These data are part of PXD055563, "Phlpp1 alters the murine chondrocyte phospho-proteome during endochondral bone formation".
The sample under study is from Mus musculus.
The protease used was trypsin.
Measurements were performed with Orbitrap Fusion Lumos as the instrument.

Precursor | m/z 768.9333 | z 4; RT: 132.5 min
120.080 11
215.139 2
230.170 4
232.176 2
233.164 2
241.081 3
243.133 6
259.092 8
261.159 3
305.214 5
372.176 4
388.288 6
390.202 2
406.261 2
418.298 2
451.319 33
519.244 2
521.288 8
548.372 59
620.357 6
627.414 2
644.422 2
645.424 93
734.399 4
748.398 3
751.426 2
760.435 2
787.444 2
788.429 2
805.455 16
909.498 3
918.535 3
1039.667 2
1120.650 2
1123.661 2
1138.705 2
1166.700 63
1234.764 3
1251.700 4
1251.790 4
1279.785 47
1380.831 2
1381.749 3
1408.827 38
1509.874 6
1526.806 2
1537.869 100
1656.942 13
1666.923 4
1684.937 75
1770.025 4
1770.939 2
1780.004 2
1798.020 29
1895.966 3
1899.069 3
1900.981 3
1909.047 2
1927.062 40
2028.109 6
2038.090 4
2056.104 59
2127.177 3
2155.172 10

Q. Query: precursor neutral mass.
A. The value is 3071.704 Da, the product of (m/z − 1.00728) and 4.

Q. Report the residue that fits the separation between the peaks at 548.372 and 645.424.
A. Peak-to-peak difference 97.052; matches proline (P), residue mass 97.053.

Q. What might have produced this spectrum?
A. [TMTpro]-TDVNK[TMTpro]IEEFLEEVLC[Carbamidomethyl]PPK[TMTpro] [firm]

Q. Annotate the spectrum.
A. 120.080: F immonium, 215.139: IE-CO internal, 233.164: FL-CO internal, 241.081: EE-H2O internal, 243.133: IE internal, 259.092: EE internal, 261.159: FL internal, 305.214: cleaved tag, 372.176: IEE internal, 390.202: EFL internal, 406.261: b1+, 451.319: y1+, 519.244: IEEF internal, 521.288: b2+, 548.372: y2+, 620.357: b3+, 627.414: y3-H2O+, 645.424: y3+, 734.399: b4+, 760.435: b8-H2O++, 787.444: y4-H2O+, 788.429: y4-NH3+, 805.455: y4+, 918.535: y5+, 1138.705: a5+, 1166.700: b5+, 1251.790: a6+, 1279.785: b6+, 1380.831: a7+, 1408.827: b7+, 1509.874: a8+, 1537.869: b8+, 1656.942: a9+, 1666.923: b9-H2O+, 1684.937: b9+, 1770.025: a10+, 1780.004: b10-H2O+, 1798.020: b10+, 1899.069: a11+, 1909.047: b11-H2O+, 1927.062: b11+, 2028.109: a12+, 2038.090: b12-H2O+, 2056.104: b12+, 2127.177: a13+, 2155.172: b13+

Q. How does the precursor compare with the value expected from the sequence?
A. The computed m/z is 768.9331; the error is therefore +0.2 ppm.

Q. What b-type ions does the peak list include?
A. b1, b2, b3, b4, b5, b6, b7, b8, b9, b10, b11, b12 and b13.

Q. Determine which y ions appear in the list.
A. y1, y2, y3, y4 and y5.

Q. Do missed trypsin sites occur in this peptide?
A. 1 skipped, after K5.